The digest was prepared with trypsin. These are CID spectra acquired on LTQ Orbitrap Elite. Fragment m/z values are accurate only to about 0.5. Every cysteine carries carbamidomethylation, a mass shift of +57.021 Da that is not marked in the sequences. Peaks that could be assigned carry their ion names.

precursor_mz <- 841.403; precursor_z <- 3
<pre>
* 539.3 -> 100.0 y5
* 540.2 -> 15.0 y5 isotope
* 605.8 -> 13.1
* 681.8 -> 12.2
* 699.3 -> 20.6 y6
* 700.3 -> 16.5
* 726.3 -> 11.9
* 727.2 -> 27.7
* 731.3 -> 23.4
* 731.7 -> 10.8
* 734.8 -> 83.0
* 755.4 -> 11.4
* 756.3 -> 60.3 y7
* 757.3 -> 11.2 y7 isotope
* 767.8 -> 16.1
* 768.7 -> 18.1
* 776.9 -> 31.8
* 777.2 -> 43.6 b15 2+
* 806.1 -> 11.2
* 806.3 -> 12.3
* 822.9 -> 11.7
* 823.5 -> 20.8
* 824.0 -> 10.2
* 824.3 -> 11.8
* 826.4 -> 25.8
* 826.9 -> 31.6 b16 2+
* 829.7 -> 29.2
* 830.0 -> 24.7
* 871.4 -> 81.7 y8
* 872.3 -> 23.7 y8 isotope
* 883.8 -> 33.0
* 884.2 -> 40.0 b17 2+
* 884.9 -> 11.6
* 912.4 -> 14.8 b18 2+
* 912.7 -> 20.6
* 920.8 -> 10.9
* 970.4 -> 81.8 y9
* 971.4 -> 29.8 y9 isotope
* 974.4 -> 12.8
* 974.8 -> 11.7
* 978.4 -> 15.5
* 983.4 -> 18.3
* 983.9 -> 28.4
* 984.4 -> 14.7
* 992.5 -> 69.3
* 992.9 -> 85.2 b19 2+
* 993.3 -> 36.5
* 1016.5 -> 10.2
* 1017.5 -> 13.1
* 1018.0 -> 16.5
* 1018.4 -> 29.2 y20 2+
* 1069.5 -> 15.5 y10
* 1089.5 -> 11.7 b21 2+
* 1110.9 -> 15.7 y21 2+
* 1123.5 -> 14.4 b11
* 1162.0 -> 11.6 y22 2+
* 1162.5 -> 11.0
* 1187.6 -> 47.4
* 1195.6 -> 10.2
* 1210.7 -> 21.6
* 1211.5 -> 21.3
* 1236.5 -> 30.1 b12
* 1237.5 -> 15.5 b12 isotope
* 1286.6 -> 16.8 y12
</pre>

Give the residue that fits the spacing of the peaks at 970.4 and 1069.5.
The match is valine (V): gap 99.1, residue mass 99.1.

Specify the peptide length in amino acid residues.
Its length is 24 residues.

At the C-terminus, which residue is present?
R, arginine.

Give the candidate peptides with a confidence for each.
VTTWGESHGPALGCVVDGCPPGLR
Chance of being right: 0.99

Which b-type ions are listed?
b11, b12, b15, b16, b17, b18, b19 and b21.